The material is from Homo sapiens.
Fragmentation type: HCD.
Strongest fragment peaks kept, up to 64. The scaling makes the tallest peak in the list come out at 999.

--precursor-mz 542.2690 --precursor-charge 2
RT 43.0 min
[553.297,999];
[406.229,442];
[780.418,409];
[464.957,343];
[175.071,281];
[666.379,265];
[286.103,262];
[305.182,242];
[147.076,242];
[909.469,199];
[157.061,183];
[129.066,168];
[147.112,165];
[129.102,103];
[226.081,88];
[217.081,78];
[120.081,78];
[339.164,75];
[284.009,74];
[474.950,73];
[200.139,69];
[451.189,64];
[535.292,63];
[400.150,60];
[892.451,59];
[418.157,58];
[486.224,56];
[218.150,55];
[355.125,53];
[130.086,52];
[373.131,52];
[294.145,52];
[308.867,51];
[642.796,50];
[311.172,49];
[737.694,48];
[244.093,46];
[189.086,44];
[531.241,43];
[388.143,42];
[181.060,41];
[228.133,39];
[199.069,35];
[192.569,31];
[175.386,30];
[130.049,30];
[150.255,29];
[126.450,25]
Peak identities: imm F (120.081), y1-18 (129.102), y1-17 (130.086), a2 (147.076), y1 (147.112), b2-18 (157.061), b2 (175.071), internal TS (189.086), internal SE-18 (199.069), y2-18 (200.139), internal SE (217.081), y2 (218.150), internal EN-18 (226.081), internal NI (228.133), internal EN (244.093), b3-18 (286.103), y3 (305.182), b4-18 (400.150), y4 (406.229), b4 (418.157), b5 (531.241), y5-18 (535.292), y5 (553.297), y6 (666.379), y7 (780.418), y8 (909.469)
Candidate peptides:
  SSENIFTSAK - high
PTMs: none
Molecular formula: C46H74N12O18
Intensity explained: 75%
Backbone bonds with an ion: 8 of 9
Source protein: Intraflagellar transport-associated protein (IFTAP, Q86VG3)
Location: 59-68
Protein's organism: Homo sapiens
Order taken from the database: none